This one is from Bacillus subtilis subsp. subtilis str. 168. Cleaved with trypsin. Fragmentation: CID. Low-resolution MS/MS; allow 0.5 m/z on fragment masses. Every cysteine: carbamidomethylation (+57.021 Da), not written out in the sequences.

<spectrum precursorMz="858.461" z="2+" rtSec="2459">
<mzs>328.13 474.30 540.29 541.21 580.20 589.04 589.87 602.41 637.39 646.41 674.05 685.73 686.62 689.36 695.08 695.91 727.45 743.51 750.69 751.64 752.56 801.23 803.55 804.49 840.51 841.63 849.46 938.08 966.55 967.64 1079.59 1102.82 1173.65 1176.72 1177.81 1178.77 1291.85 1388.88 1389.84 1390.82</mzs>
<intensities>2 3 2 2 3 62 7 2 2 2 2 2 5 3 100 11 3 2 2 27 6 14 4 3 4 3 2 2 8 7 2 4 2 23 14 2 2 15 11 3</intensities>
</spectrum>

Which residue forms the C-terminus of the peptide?
R, that is, arginine.

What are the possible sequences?
DVLPDPIYNSKLVSR (confidence 99%)

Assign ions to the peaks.
474.30 (y4), 602.41 (y5), 689.36 (y6), 803.55 (y7), 966.55 (y8), 1176.72 (y10), 589.04 (y10(2+)), 1291.85 (y11), 646.41 (y11(2+)), 1388.88 (y12), 695.08 (y12(2+)), 751.64 (y13(2+)), 801.23 (y14(2+)), 540.29 (b5), 637.39 (b6), 804.49 (y7 13C), 1177.81 (y10 13C), 1389.84 (y12 13C)

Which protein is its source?
Small ribosomal subunit protein uS7 (rpsG, P21469), residues 11 to 25.

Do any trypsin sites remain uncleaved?
Missed cleavage count: 1; located after K11.

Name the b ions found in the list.
b5 and b6.